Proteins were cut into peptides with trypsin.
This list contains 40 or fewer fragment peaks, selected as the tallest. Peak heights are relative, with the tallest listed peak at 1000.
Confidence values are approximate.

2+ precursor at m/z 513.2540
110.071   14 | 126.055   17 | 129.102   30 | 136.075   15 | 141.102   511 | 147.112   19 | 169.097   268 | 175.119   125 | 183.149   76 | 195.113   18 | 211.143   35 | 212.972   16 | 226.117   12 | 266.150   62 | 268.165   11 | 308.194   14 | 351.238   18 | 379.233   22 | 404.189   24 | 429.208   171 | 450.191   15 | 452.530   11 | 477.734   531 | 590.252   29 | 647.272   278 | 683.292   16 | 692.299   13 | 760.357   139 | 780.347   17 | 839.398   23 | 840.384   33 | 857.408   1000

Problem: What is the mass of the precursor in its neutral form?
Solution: The m/z less the proton mass (1.00728), all multiplied by 2, is 1024.493 Da.

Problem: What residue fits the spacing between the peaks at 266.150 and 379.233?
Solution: The residue mass of leucine or isoleucine (L/I) is 113.084, which matches the gap of 113.083.

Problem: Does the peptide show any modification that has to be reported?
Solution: Modifications to report: none.

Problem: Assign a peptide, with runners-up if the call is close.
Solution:
#1 APPLGGENDR - near certain, 99%

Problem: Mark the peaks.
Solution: a2 at 141.102; b2 at 169.097; y1 at 175.119; int(PL-CO) at 183.149; int(PP) at 195.113; int(PL) at 211.143; b3 at 266.150; int(PLG) at 268.165; int(PPL) at 308.194; a4 at 351.238; b4 at 379.233; y3 at 404.189; y8 2+ at 429.208; y9 2+ at 477.734; y5 at 590.252; y6 at 647.272; y7 at 760.357; y8-H2O at 839.398; y8-NH3 at 840.384; y8 at 857.408

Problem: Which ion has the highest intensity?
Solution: Ion y8 is the peak at m/z 857.408: the last 8 residues (PLGGENDR), charge 1+.

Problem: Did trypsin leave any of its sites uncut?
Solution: No.

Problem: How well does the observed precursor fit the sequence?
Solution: theoretical_mz=513.2542; error=-0.3 ppm.